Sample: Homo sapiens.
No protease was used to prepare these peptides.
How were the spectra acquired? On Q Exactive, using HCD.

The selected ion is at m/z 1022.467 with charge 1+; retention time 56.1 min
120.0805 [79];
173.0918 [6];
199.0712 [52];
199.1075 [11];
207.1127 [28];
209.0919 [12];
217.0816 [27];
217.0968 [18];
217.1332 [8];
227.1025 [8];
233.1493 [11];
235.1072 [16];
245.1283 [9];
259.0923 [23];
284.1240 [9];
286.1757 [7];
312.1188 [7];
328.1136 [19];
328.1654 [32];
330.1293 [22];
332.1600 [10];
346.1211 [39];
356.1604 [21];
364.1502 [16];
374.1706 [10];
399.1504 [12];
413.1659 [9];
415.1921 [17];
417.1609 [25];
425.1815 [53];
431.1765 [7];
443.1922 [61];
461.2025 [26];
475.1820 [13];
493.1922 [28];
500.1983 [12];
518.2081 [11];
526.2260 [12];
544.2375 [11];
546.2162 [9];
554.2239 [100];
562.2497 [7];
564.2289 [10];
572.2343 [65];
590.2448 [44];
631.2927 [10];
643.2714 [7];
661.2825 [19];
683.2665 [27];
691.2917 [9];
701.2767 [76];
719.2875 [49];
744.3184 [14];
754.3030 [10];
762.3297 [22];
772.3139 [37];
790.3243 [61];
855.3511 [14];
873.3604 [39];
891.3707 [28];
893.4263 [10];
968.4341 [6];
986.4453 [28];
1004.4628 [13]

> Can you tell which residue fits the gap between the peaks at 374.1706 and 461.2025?
It works out to 87.0319, which fits serine (S) (residue mass 87.0320).

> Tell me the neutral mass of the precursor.
1021.460 Da, calculated as (m/z − 1.00728) × 1.

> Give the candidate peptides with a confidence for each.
{"EPFSEEATL": "99%"}

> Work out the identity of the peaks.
{"233.1493": "y2", "893.4263": "y8", "227.1025": "b2", "374.1706": "b3", "461.2025": "b4", "590.2448": "b5", "719.2875": "b6", "790.3243": "b7", "891.3707": "b8", "286.1757": "y3-H2O", "631.2927": "y6-H2O", "443.1922": "b4-H2O", "572.2343": "b5-H2O", "701.2767": "b6-H2O", "772.3139": "b7-H2O", "873.3604": "b8-H2O", "199.1075": "a2", "562.2497": "a5", "691.2917": "a6", "762.3297": "a7", "1004.4628": "prec-H2O", "173.0918": "AT internal", "199.0712": "SE-H2O internal", "207.1127": "FS-CO internal", "217.0816": "SE internal", "217.0968": "FS-H2O internal", "217.1332": "PF-CO internal", "235.1072": "FS internal", "245.1283": "PF internal", "259.0923": "EE internal", "312.1188": "EEA-H2O internal", "328.1136": "SEE-H2O internal", "330.1293": "EEA internal", "332.1600": "PFS internal", "346.1211": "SEE internal", "364.1502": "FSE internal", "417.1609": "SEEA internal", "431.1765": "EEAT internal", "493.1922": "FSEE internal", "661.2825": "PFSEEA internal", "120.0805": "imm F"}

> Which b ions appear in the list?
b2, b3, b4, b5, b6, b7 and b8.

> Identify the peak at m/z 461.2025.
The ion observed at m/z 461.2025 is b4. It represents the first 4 residues (EPFS), charge 1+.

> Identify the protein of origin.
Staphylococcal nuclease domain-containing protein 1 (SND1, Q7KZF4), residues 575 to 583.

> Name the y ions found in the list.
y2 and y8.